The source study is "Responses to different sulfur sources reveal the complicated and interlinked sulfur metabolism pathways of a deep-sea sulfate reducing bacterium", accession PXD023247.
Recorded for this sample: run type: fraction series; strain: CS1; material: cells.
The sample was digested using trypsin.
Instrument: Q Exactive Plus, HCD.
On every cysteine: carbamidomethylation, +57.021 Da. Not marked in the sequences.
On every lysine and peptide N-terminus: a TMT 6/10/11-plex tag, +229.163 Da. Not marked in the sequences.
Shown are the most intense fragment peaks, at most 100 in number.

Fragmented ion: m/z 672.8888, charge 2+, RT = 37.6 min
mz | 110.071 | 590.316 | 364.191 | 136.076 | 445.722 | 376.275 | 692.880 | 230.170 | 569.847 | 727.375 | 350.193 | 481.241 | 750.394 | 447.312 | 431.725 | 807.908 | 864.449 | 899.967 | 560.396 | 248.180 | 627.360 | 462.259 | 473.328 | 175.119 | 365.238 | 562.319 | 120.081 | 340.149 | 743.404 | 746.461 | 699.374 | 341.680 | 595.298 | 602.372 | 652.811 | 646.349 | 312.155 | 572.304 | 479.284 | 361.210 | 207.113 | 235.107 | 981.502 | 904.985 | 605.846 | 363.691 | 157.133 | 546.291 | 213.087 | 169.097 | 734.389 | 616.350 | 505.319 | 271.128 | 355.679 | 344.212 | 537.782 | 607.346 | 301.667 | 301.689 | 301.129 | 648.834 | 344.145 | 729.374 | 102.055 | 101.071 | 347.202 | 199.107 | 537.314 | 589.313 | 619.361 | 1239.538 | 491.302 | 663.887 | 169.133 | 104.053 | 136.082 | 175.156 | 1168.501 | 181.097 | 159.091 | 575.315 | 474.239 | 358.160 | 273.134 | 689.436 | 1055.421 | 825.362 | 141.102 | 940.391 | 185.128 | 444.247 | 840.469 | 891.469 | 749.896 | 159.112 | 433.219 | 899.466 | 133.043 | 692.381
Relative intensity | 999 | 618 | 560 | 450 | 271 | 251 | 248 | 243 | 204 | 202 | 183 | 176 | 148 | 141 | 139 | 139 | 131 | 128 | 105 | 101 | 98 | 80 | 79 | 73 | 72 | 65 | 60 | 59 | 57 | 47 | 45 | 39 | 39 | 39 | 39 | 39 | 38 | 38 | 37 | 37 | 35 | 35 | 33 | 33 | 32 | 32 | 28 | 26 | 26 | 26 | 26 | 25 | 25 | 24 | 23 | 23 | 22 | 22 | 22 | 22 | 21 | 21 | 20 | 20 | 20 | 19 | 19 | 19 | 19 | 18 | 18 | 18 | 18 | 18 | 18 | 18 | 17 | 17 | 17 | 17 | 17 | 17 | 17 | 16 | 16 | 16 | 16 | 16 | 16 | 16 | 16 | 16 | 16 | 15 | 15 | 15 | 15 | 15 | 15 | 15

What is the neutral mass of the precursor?
It is 1343.763 Da, since (m/z − 1.00728) × 2 gives that value.

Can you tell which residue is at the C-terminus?
Lysine, i.e. K.

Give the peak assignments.
376.275 → y1
505.319 → y2
746.461 → y4
361.210 → b1
462.259 → b2
616.350 → y3-NH3
444.247 → b2-H2O
663.887 → precursor-H2O²⁺
101.071 → imm(Q)
102.055 → imm(E)
104.053 → imm(M)
110.071 → imm(H)
230.170 → tag ion

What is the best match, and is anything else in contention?
MTHLQEK
Estimated confidence: 0.95

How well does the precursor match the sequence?
The error is -0.5 ppm relative to the theoretical m/z of 672.8891.

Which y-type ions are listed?
y1, y2 and y4.

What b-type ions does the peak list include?
b1 and b2.